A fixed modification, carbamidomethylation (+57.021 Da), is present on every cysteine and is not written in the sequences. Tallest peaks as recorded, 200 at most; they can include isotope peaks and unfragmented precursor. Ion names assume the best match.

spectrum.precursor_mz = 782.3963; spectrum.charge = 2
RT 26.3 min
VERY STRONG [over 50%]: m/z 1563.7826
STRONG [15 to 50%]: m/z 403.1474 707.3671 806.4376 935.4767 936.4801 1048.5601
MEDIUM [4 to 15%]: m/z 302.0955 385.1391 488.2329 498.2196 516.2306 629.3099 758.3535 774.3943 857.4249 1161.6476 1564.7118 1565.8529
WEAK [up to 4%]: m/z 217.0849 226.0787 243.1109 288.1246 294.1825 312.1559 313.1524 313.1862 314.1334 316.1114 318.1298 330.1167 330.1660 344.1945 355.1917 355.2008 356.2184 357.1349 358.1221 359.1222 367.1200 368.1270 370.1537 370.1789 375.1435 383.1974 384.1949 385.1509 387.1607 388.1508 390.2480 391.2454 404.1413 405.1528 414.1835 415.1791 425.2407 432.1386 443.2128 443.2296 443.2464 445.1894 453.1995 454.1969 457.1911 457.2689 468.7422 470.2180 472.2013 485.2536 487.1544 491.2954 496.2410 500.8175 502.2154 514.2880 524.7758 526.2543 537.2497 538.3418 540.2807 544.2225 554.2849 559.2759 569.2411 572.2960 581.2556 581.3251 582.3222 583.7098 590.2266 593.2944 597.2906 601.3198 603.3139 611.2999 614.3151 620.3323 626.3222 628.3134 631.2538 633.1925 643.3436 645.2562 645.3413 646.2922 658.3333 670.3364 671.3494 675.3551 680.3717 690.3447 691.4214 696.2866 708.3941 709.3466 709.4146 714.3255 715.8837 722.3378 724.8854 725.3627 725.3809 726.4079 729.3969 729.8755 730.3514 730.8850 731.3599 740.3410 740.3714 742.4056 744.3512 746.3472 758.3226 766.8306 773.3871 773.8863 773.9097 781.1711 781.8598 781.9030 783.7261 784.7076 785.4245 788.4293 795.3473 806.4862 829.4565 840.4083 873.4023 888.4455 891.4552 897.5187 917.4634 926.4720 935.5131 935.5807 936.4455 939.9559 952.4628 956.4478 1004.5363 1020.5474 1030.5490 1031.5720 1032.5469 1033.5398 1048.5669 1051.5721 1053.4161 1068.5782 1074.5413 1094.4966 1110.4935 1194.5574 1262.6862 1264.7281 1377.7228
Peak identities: 390.2480 = y3, 491.2954 = y4, 620.3323 = y5, 707.3671 = y6, 806.4376 = y7, 935.4767 = y8, 1048.5601 = y9, 524.7758 = y9^2+, 1161.6476 = y10, 581.3251 = y10^2+, 1262.6862 = y11, 1377.7228 = y12, 724.8854 = y13^2+, 302.0955 = b3, 403.1474 = b4, 516.2306 = b5, 629.3099 = b6, 758.3535 = b7, 857.4249 = b8, 603.3139 = y5-NH3, 690.3447 = y6-NH3, 788.4293 = y7-H2O, 917.4634 = y8-H2O, 1030.5490 = y9-H2O, 680.3717 = y12-H2O^2+, 715.8837 = y13-H2O^2+, 385.1391 = b4-H2O, 498.2196 = b5-H2O, 611.2999 = b6-H2O, 740.3410 = b7-H2O, 488.2329 = a5, 601.3198 = a6, 773.3871 = precursor-H2O^2+, 1563.7826 = precursor, 312.1559 = int(DTL-H2O), 318.1298 = int(SET), 330.1660 = int(DTL), 356.2184 = int(LLE), 443.2464 = int(DTLL), 445.1894 = int(EVSE), 457.2689 = int(TLLE), 725.3809 = y13^2+ iso1, 773.8863 = precursor-H2O^2+ iso1
Call: DADTLLEVSETSKR
Assignment confidence: secure
Runners-up: none
Mods: none | Molecular formula: C64H110N18O27 | Theoretical neutral mass: 1562.7788 Da | Cleavages seen: 11 of 13 | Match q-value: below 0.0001 | Source protein: Pantothenate synthetase (panC, Q8X930) | Neutral mass: 1562.778 Da

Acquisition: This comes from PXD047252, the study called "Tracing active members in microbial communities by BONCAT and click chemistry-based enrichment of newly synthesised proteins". Species in the dataset: Saccharomyces cerevisiae and Escherichia coli str. K-12 substr. W3110. Proteolytic enzyme: trypsin. Spectrometer: Bruker Daltonics timsTOF series.